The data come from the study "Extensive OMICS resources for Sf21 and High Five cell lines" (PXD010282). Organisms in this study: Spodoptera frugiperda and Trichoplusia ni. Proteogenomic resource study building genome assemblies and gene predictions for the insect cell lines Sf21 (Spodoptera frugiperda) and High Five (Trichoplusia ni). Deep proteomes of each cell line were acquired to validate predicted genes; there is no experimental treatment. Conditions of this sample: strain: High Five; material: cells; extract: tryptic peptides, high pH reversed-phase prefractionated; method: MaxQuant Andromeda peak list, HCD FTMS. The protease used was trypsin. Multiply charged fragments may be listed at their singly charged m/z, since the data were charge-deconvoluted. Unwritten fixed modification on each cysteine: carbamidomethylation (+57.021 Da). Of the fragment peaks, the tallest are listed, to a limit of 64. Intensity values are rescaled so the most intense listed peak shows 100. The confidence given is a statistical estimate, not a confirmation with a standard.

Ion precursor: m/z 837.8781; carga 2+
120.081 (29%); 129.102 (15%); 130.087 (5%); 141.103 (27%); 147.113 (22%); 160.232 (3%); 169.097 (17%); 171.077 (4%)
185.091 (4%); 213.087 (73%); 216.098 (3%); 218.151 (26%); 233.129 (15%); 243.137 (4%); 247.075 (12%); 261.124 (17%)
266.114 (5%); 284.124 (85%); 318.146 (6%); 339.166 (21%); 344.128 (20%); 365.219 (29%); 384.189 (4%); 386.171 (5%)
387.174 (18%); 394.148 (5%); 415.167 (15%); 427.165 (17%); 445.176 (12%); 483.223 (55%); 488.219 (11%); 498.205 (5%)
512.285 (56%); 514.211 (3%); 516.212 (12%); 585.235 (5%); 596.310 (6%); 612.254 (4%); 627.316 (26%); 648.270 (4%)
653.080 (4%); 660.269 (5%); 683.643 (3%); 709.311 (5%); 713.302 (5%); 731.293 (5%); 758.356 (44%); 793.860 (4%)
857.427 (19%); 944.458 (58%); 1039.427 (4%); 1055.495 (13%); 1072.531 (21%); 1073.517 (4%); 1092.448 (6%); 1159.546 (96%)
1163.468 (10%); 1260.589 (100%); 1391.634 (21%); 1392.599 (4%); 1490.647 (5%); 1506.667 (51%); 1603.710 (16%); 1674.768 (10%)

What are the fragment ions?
{"Imm-F": 120.081, "y_1-H2O": 129.102, "y_1-NH3": 130.087, "a_2": 141.103, "y_1": 147.113, "b_2": 169.097, "internal PD-CO": 185.091, "internal PD": 213.087, "internal SQ": 216.098, "y_2": 218.151, "internal DM": 247.075, "b_3-H2O": 266.114, "b_3": 284.124, "internal SVM": 318.146, "internal PDM": 344.128, "y_3": 365.219, "b_4": 415.167, "internal PDMT": 445.176, "a_5": 488.219, "b_5-H2O": 498.205, "y_4": 512.285, "b_5": 516.212, "b_6-H2O": 585.235, "y_5": 627.316, "internal PDMTSQ": 660.269, "b_7-H2O": 713.302, "b_7": 731.293, "y_6": 758.356, "y_14-NH3^2": 793.860, "y_7": 857.427, "y_8": 944.458, "y_9-NH3": 1055.495, "y_9": 1072.531, "y_10": 1159.546, "b_11": 1163.468, "y_11": 1260.589, "y_12": 1391.634, "y_13": 1506.667, "y_14": 1603.710}

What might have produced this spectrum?
1) APDMTSQSVMDFFAK (secure, 99%)

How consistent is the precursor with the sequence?
m/z calculated: 837.8787. Resulting error: -0.8 ppm.